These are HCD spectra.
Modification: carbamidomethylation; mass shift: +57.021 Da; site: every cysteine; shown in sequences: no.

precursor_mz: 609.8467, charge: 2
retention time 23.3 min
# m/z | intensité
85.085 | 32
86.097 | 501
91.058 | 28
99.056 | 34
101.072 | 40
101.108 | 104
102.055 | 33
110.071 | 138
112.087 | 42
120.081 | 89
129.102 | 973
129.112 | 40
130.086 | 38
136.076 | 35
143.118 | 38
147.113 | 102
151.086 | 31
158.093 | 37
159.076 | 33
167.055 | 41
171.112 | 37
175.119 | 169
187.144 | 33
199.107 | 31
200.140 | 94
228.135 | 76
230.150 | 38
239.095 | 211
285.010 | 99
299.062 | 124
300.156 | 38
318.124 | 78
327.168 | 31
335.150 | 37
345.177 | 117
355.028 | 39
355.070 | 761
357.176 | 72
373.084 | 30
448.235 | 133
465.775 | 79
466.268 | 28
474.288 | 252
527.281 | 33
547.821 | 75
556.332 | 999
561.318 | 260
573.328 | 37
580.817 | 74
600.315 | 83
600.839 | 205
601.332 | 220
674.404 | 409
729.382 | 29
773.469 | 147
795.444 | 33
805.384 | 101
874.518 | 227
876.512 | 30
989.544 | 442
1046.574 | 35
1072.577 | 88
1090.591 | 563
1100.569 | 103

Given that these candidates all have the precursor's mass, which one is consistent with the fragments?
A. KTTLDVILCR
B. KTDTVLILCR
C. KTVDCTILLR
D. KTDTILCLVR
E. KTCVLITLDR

Choice B, KTDTVLILCR.

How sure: 99%
Ions assigned: [(1090.591, "y9"), (86.097, "imm. L/I"), (989.544, "y8"), (674.404, "y5"), (561.318, "y4"), (874.518, "y7"), (601.332, "prec-NH3^2"), (600.839, "prec-H2O^2"), (175.119, "y1"), (773.469, "y6"), (448.235, "y3"), (345.177, "b3"), (101.108, "a1"), (1072.577, "y9-H2O"), (318.124, "y2-NH3"), (112.087, "imm. R-NH3"), (129.112, "imm. R"), (230.150, "b2"), (335.150, "y2"), (158.093, "y1-NH3"), (527.281, "b5-H2O"), (327.168, "b3-H2O")]